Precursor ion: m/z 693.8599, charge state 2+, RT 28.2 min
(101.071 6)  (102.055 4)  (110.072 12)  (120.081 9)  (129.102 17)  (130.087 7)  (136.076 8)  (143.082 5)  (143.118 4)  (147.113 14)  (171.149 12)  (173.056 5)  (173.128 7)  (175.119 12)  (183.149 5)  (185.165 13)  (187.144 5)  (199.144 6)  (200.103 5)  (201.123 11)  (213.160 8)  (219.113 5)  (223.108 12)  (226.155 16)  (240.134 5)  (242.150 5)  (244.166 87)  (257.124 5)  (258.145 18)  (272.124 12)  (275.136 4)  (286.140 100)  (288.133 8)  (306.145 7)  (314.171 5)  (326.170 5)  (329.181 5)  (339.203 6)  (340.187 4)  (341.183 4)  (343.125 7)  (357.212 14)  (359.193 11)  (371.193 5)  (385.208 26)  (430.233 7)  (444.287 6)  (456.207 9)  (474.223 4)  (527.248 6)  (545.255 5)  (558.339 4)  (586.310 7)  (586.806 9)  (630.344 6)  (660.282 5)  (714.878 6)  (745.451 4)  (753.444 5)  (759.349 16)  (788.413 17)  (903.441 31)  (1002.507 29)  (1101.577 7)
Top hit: GDIVVDGTSIADPK
How sure: confident
Modified residues: none | Calculated mass: 1385.7038 Da | Matched intensity: 68% | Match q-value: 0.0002 | Neutral mass: 1385.705 Da | Order not fixed by the main ion series: G1-D2, G7-T8, S9-I10
Peak annotations:
129.102  y1-H2O
130.087  y1-NH3
147.113  y1
171.149  internal-VV-CO
173.056  b2
173.128  internal-SI-CO
185.165  internal-IV-CO
199.144  internal-VV
201.123  internal-SI
213.160  internal-IV
226.155  y2-H2O
244.166  y2
258.145  a3
272.124  internal-VDG
286.140  b3
314.171  internal-VVD
341.183  y3-H2O
357.212  a4
359.193  y3
371.193  internal-VVDG
385.208  b4
430.233  y4
630.344  y6
788.413  y8
903.441  y9
1002.507  y10
1101.577  y11

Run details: enzyme=trypsin. Instrument for these spectra: Q Exactive.